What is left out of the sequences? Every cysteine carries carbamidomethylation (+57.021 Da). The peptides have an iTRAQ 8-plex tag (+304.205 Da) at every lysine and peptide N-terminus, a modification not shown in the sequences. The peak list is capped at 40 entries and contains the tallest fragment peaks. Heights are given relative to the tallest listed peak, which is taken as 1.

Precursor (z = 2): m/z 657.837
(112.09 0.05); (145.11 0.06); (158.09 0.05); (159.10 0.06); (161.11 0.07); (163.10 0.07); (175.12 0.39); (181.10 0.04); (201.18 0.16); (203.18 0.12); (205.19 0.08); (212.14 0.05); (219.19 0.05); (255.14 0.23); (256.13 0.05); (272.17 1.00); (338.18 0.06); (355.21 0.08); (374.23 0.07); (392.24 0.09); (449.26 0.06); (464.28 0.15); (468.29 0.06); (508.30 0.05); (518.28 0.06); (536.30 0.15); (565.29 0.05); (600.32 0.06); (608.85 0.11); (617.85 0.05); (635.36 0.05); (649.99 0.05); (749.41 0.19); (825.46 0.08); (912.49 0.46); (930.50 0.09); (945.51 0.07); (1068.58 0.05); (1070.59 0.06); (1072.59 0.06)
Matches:
1. PM[Oxidation]MVTYPR: possible, 45%
2. PMM[Oxidation]VTYPR: possible, 40%
The peaks do not settle the modification site.
Measured neutral mass: 1313.659 Da
Peak labels for the first candidate: 112.09 is Imm-R-NH3, 158.09 is y1-NH3, 175.12 is y1, 255.14 is y2-NH3, 272.17 is y2, 518.28 is y4-H2O, 536.30 is y4, 635.36 is y5

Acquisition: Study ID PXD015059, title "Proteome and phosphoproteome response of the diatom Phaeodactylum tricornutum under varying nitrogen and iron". Taxonomy: Phaeodactylum tricornutum. Experimental condition: material: cells; fraction: fraction 2. The mass spectrometer used for acquisition was LTQ Orbitrap Velos.